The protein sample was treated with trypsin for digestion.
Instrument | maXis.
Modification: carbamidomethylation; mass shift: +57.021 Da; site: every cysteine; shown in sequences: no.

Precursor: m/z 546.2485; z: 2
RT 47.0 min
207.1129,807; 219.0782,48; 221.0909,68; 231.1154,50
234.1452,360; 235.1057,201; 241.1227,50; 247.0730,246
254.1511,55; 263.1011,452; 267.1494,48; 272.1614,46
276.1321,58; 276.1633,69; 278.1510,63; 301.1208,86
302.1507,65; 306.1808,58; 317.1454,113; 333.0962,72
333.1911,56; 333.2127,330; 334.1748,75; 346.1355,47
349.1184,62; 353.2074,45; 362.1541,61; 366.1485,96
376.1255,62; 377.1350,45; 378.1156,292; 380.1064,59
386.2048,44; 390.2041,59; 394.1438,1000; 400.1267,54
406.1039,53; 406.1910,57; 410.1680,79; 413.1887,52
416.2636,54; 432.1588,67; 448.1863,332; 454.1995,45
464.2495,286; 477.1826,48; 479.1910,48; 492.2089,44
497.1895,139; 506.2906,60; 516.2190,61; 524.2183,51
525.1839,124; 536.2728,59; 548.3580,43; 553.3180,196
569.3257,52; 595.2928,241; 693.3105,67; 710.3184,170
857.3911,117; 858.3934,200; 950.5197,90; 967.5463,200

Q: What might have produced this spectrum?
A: {"SFFDMMVSK": 0.99}

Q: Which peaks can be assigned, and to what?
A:
234.1452 y2
333.2127 y3
464.2495 y4
595.2928 y5
710.3184 y6
857.3911 y7
235.1057 b2
479.1910 b4-H2O
207.1129 a2
362.1541 int MMV
378.1156 int DMM
394.1438 int FDM
410.1680 int FFD
477.1826 int DMMV
525.1839 int FDMM

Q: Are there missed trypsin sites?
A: None were missed.

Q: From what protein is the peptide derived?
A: Pentatricopeptide repeat-containing protein At3g49240, mitochondrial (EMB1796, Q9M3A8), residues 476 to 484 (not unique: other genes encoding it, 1).

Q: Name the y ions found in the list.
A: y2, y3, y4, y5, y6 and y7.

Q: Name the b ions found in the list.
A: b2.